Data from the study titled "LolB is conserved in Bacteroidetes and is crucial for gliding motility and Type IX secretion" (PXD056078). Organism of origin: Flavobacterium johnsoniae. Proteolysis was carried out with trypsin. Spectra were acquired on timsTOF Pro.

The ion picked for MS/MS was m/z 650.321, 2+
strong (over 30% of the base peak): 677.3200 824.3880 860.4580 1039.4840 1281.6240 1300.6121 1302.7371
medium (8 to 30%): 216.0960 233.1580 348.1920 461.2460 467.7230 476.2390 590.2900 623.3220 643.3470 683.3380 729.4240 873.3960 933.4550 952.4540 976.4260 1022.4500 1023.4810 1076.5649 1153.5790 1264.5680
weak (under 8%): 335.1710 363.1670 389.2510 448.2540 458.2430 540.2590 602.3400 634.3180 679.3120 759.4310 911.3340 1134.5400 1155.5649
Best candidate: FLSQFSEGASAR (prob. 99%)
Modifications: none
Molecular formula: C57H86N16O19
Calculated monoisotopic mass: 1298.6255 Da
Protein: Acyl-CoA reductase (LuxC) (SAMN05444388_105207, A0A1M5P254)
Protein positions: 16-27
Protein's organism: Flavobacterium johnsoniae
Precursor neutral mass: 1298.627 Da
Residues whose order the peaks leave open: F1-L2, G8-R12
Annotation: [(461.2460, "y5"), (590.2900, "y6"), (677.3200, "y7"), (824.3880, "y8"), (952.4540, "y9"), (1039.4840, "y10"), (348.1920, "b3"), (623.3220, "b5"), (467.7230, "y9-H2O++"), (1022.4500, "y10-NH3"), (1134.5400, "y11-H2O"), (458.2430, "b4-H2O"), (216.0960, "internal-SQ"), (363.1670, "internal-SQF")]